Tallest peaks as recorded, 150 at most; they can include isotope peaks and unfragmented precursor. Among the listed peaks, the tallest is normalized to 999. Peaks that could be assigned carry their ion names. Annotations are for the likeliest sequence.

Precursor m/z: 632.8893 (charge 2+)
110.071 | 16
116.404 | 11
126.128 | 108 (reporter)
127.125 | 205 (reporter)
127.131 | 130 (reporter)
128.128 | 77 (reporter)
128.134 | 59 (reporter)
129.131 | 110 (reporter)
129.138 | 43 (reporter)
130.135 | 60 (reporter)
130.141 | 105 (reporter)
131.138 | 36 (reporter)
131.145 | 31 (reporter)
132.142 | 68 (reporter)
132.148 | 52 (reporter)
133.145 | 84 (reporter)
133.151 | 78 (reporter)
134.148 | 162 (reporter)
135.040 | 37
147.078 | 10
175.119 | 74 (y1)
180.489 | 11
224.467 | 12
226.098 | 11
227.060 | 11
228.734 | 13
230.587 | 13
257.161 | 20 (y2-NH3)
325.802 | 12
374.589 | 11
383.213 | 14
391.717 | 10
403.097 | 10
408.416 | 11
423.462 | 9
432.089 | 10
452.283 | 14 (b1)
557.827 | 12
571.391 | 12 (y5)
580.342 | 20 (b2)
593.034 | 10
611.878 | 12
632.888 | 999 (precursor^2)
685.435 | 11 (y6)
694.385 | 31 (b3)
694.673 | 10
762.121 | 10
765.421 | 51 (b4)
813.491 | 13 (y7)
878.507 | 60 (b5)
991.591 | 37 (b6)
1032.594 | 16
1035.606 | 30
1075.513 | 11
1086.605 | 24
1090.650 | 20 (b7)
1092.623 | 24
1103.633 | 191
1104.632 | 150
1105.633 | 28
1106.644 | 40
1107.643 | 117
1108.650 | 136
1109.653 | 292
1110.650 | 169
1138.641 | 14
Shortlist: {"(+304.21)-FQNALLVR": 0.60, "(+304.21)-FQNALIVR": 0.40}

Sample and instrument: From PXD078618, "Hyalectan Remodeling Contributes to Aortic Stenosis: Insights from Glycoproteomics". The sample was obtained from Homo sapiens. Sample conditions: material: aortic valve leaflet; extract: guanidine HCl extract, glycopeptide enriched (HILIC-Z); multiplexed groups: control valve, noncalcified and calcified regions of diseased valve, pooled reference. The proteins underwent trypsin digestion. The peptide ions were fragmented by HCD; the mass spectrometer was Orbitrap Ascend.